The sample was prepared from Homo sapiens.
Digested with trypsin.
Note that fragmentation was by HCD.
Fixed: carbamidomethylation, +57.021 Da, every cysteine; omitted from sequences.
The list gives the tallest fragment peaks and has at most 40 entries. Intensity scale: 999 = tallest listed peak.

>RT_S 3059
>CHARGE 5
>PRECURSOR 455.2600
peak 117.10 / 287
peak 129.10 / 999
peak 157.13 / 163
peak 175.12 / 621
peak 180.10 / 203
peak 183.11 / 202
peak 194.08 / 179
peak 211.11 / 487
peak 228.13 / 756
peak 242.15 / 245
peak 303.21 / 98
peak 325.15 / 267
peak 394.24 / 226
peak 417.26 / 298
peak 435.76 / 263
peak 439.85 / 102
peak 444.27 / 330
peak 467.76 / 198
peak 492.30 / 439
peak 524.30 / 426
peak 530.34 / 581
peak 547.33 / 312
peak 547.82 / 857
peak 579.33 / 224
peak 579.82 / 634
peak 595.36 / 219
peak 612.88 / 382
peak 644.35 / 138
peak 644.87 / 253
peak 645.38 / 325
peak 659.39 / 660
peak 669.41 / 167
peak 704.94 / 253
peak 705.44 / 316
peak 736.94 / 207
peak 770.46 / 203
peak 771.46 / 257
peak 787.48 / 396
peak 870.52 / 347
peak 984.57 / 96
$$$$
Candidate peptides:
  VQVDVKMAILQIM[+15.9949]KELNKR | probable, 90%
Mods: oxidation on M13 | Elemental formula: C99H178N28O28S2 | Matched intensity: 67% | Protein match: Transcription intermediary factor 1-beta (TRIM28, Q13263) | Organism: Homo sapiens | Precursor neutral mass: 2271.264 Da | Order not shown by the fragments: V1-Q2, V3-M7, A8-I9, L10-Q11
Interpreted peaks: 175.12 is y1; 211.11 is b2-NH3; 228.13 is b2; 242.15 is internal LQ; 303.21 is y2; 394.24 is y6++; 417.26 is y3; 435.76 is y7-CH4SO++; 444.27 is internal KMAI; 467.76 is y7++; 492.30 is y8-CH4SO++; 524.30 is y8++; 530.34 is y4; 579.33 is y9-H2O++; 579.82 is y9-NH3++; 612.88 is y10-CH4SO++; 644.87 is y10++; 645.38 is y10++ M+1; 659.39 is y5; 704.94 is y12-CH4SO++; 705.44 is y12-CH4SO++ M+1; 736.94 is y12++; 770.46 is y6-NH3; 787.48 is y6; 870.52 is y7-CH4SO